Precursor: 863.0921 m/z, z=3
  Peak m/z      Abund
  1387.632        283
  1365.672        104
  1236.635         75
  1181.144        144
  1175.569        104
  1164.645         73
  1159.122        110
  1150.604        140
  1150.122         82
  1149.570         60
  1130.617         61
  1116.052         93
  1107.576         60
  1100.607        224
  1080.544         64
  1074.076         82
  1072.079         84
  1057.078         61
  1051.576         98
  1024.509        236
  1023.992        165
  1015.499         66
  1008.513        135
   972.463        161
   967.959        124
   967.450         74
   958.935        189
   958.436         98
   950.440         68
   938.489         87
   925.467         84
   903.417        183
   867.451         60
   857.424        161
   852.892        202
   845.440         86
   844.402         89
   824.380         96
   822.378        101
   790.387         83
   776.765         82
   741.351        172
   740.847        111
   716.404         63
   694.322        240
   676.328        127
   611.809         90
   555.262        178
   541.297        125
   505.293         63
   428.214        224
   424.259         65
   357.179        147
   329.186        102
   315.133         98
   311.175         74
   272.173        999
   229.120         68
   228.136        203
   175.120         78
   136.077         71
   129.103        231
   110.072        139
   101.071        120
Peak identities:
y4	505.293
y7	925.467
y9	1175.569
y11	1387.632
y11²⁺	694.322
y13²⁺	824.380
y14²⁺	852.892
y15²⁺	903.417
y16²⁺	967.450
y17²⁺	1023.992
y18²⁺	1080.544
y19²⁺	1116.052
b2	229.120
b3	357.179
b4	428.214
b5	541.297
y1-H2O	129.103
y16-H2O²⁺	958.436
y16-NH3²⁺	958.935
a3	329.186
precursor-NH3³⁺	857.424
DQA internal	315.133
imm Q	101.071
imm Y	136.077
y16²⁺ isotope	967.959
Interpretation: LDQALLQTGPYPDSYYQEMRAK
Estimated confidence: 0.99
PTMs: none; Molecular formula: C115H175N29O37S; Precursor error: +4.6 ppm; Matched intensity: 40%; Bond coverage: 12 of 21; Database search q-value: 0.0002; Precursor neutral mass: 2586.254 Da; Stretches of unproven order: L1-D2, P10-Y11, P12-D13, S14-Y15, Y16-E18, M19-K22
Apparently also in the isolation window: RAGEMEAVQHLEEVYENKGEIR, charge 3, m/z 863.10; its peaks: y1 175.120, y6 716.404, b8 844.402, b9 972.463, y8 1008.513, y10 1236.635, y11 1365.672

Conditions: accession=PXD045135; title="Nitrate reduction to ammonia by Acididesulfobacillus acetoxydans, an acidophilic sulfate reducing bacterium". In terms of species, the sample is from Acididesulfobacillus acetoxydans. Sample conditions: strain: DSM 29876; material: cells; medium: anoxic basal medium with glycerol and yeast extract; time: mid-exponential phase; treatment: nitrate as electron acceptor (20 mM nitrate). Peptides were produced with trypsin as the protease. Recorded with HCD fragmentation (instrument: Orbitrap Exploris 480).